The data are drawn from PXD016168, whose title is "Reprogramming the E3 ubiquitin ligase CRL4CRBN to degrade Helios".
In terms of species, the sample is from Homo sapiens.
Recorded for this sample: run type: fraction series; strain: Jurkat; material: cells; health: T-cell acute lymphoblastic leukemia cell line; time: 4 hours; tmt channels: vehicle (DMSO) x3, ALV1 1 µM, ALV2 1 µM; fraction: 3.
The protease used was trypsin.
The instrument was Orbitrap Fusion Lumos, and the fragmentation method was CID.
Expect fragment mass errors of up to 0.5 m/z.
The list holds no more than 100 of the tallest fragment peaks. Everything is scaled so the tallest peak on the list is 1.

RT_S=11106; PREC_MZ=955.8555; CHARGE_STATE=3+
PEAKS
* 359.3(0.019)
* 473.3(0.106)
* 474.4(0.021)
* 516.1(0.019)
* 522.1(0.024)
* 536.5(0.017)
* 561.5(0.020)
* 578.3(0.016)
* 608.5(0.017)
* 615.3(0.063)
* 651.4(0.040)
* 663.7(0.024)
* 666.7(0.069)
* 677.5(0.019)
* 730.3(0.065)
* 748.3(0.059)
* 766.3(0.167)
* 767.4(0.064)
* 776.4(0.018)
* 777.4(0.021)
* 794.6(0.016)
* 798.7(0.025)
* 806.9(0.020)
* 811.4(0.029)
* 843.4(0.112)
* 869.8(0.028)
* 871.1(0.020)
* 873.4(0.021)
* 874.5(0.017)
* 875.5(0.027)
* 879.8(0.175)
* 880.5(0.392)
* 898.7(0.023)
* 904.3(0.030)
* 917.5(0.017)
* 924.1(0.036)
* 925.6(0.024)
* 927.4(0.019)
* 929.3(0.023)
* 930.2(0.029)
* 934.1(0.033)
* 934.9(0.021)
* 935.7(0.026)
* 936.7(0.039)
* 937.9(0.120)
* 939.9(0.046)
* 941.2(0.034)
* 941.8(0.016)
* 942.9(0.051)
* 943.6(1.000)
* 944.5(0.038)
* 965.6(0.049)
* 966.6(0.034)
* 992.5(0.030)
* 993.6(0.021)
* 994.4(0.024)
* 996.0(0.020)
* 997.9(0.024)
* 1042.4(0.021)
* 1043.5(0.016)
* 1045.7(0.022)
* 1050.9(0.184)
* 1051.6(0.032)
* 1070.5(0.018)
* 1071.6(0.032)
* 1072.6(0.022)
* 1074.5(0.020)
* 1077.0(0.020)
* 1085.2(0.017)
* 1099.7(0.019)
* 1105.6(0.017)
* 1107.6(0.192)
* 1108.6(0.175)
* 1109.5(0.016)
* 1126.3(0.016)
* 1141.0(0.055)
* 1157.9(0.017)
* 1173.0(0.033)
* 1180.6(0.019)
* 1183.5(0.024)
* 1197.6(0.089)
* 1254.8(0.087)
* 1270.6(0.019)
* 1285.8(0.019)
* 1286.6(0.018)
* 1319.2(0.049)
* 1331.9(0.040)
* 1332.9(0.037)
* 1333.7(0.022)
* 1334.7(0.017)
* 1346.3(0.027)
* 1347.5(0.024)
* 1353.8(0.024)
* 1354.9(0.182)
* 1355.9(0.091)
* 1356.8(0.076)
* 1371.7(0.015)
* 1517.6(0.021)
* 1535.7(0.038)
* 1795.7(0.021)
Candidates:
#1 [TMT6plex]-EYEDLLDYTYPLRPGPQLPK[TMT6plex]: 0.99
Mods: a TMT 6/10/11-plex tag on the N-terminus and a TMT 6/10/11-plex tag on K20 | Molecular formula: C128[13C]8H207N27[15N]2O38 | Monoisotopic mass: 2864.5366 Da | Precursor error: +2.8 ppm | Explained intensity: 26% | Bonds covered: 10 of 19 | Organism: Homo sapiens
Peak annotations: 473.3 y2; 474.4 y2 isotope; 561.5 y8²⁺; 651.4 b3; 766.3 b4; 767.4 b4 isotope; 879.8 y13²⁺; 937.9 y14²⁺; 965.6 y7; 966.6 y7 isotope; 992.5 b6; 993.6 b6 isotope; 1050.9 y16²⁺; 1107.6 b7; 1197.6 b18²⁺; 1270.6 b8; 1331.9 y10; 1332.9 y10 isotope; 1371.7 b9